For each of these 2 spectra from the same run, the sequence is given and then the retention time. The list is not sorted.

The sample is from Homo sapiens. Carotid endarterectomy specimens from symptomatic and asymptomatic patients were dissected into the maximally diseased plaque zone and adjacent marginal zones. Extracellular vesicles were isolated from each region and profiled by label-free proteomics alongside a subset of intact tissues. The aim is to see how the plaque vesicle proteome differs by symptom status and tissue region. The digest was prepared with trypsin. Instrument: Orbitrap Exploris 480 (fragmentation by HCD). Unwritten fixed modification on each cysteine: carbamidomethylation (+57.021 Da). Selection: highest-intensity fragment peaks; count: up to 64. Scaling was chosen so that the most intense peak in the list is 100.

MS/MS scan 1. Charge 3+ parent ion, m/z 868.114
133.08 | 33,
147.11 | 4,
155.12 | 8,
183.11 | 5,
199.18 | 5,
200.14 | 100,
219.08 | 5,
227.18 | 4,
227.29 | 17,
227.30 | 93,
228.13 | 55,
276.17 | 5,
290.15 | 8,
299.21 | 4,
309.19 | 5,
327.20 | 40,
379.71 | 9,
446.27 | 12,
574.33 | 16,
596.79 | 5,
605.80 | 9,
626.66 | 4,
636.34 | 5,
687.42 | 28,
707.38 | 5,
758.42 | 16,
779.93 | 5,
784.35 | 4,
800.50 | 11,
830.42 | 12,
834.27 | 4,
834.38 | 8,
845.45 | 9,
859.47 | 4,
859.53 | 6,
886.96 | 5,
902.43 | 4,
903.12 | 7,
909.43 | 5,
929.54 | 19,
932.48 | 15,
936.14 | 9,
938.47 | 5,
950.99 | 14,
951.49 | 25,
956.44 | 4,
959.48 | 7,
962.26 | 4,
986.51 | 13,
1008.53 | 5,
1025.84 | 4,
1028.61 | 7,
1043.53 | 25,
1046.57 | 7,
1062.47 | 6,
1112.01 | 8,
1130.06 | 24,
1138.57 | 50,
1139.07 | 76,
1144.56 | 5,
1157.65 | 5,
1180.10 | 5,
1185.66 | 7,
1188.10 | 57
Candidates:
* NLVW[Trp->Kynurenin]NAGALHYSDEVEIIQGLTR, probability 0.90
Fragment assignments:
199.18: internal-II-CO
200.14: a2
227.18: internal-II
228.13: b2
276.17: y2
290.15: internal-VW[Trp->Kynurenin]
299.21: a3
309.19: b3-H2O
327.20: b3
446.27: y4
574.33: y5
687.42: y6
800.50: y7
830.42: b8
886.96: y15^2
929.54: y8
950.99: y17^2
951.49: y17^2 M+1
986.51: y18^2
1028.61: y9
1043.53: y19^2
1130.06: y20-NH3^2
1138.57: y20^2
1139.07: y20^2 M+1
1157.65: y10
1188.10: y21^2
Elution time: 71.7 minutes

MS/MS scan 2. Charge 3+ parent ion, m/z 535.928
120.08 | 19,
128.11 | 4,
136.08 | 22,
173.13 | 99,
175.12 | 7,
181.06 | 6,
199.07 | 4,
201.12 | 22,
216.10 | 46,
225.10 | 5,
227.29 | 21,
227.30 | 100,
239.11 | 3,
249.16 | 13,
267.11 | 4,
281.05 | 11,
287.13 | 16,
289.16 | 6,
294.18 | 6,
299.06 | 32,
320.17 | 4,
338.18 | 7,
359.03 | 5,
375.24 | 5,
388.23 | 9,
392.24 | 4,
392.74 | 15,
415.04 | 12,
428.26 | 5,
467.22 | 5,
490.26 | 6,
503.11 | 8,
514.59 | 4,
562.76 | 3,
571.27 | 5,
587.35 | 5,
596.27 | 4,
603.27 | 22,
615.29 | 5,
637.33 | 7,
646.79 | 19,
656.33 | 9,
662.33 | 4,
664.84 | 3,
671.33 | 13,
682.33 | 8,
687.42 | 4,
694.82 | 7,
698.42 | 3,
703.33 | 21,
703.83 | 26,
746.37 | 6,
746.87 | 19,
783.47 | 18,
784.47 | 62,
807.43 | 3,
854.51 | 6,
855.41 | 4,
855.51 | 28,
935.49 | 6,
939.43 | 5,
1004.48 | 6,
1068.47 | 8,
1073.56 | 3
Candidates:
* SILSHEEQM[Oxidation]FVNR, probability 0.99
Fragment assignments:
120.08: F immonium
173.13: a2
175.12: y1
201.12: b2
289.16: y2
320.17: internal-LSH-H2O
338.18: internal-LSH
388.23: y3
467.22: internal-LSHE
514.59: parent-CH4SO^3
571.27: y9-CH4SO^2
603.27: y9^2
646.79: y10^2
671.33: y11-CH4SO^2
682.33: y5
694.82: y11-NH3^2
703.33: y11^2
703.83: y11^2 M+1
939.43: y7
1004.48: y8-CH4SO
1068.47: y8
Elution time: 37.7 minutes